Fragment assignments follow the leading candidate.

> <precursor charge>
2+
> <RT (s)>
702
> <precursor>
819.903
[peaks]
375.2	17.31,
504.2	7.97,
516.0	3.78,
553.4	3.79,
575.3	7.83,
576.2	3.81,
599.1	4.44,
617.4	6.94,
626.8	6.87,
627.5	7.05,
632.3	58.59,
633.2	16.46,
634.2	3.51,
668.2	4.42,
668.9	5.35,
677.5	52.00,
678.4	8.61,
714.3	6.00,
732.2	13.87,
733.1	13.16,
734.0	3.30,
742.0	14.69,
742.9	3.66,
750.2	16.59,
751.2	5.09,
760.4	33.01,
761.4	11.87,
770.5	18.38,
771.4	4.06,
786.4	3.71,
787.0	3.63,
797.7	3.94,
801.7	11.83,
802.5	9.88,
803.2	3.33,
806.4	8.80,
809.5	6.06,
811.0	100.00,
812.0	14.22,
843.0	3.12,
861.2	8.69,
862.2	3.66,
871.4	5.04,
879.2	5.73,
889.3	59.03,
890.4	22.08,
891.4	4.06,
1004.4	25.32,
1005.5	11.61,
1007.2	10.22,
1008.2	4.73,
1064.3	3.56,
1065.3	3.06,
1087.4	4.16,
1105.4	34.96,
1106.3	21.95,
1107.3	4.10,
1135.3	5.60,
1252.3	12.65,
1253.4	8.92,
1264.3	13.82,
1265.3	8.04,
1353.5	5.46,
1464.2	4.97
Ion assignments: y3 +SIR at 375.2, y4 +E at 504.2, y5 +A at 575.3, y6 +G at 632.3, y7 +K at 760.4, y8 +E at 889.3, y9 +D at 1004.4, y10 +T at 1105.4, y10++ at 553.4, y11 +F at 1252.3, y11++ at 626.8, y12 +T at 1353.5, y12++ at 677.5, y13++ +E at 742.0, y14++ +G at 770.5, b7 at 750.2, b8 +E at 879.2, b9 +K at 1007.2, b10 +G at 1064.3, b11 +A at 1135.3, b12 +E at 1264.3, y8-H2O at 871.4, y10-H2O at 1087.4, b5-H2O at 516.0, b6-H2O at 617.4, b7-H2O at 732.2, b8-H2O at 861.2, prec-H2O++ at 811.0, y5 isotope at 576.2, y6 isotope at 633.2, b7 isotope at 751.2, y7 isotope at 761.4, b8-H2O isotope at 862.2, y8 isotope at 890.4, y9 isotope at 1005.5, b9 isotope at 1008.2, b10 isotope at 1065.3, y10 isotope at 1106.3, y11 isotope at 1253.4, b12 isotope at 1265.3
Likeliest peptide: VGETFTDEKGAESIR
How sure: firm
Intensity explained: 82%
Bonds covered: 12 of 14
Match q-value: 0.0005
Measured neutral mass: 1637.791 Da

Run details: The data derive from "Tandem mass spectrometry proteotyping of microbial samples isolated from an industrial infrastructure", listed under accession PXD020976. Peptides were generated by digestion with trypsin. Spectrometer: LTQ Orbitrap. Fragment tolerance: 0.5 m/z.